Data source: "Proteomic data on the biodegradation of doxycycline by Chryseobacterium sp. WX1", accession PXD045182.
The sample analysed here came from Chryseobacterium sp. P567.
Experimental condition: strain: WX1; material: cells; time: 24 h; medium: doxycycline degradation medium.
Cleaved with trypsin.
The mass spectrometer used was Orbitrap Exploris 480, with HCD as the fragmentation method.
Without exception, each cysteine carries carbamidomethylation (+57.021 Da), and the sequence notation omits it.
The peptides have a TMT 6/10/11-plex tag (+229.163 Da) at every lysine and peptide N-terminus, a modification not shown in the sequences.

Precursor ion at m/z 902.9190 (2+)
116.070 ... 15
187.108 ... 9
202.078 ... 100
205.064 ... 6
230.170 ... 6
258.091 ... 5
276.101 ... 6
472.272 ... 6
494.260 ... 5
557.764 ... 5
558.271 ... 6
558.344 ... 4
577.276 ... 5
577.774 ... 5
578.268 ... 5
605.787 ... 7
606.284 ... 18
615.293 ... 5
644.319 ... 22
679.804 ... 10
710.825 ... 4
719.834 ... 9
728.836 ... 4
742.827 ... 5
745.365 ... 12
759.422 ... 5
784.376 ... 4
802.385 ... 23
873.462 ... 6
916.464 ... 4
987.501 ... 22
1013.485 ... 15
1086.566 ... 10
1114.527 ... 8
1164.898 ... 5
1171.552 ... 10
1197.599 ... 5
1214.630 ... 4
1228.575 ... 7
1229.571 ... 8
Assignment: AGNGDTGPNTGGM(ox)GSVAP - almost certain
Molecular formula: C69[13C]4H118N21[15N]O29S; Calculated mass: 1803.8260 Da; Precursor error: -1.4 ppm; Intensity explained: 35%; Backbone bonds with an ion: 10 of 17; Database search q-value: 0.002; Source protein: Phosphoribosylamine--glycine ligase (purD, A0A0N0ZY82); Residues: 214-231; Measured neutral mass: 1803.823 Da; Cleavage: one end was not made by the enzyme
Fragment assignments: 116.070 y1, 187.108 y2, 230.170 whole tag, 472.272 b3, 644.319 b5, 745.365 b6, 784.376 b7-H2O, 802.385 b7, 1013.485 b9, 1114.527 b10, 1171.552 b11, 1228.575 b12, 1229.571 b12 isotope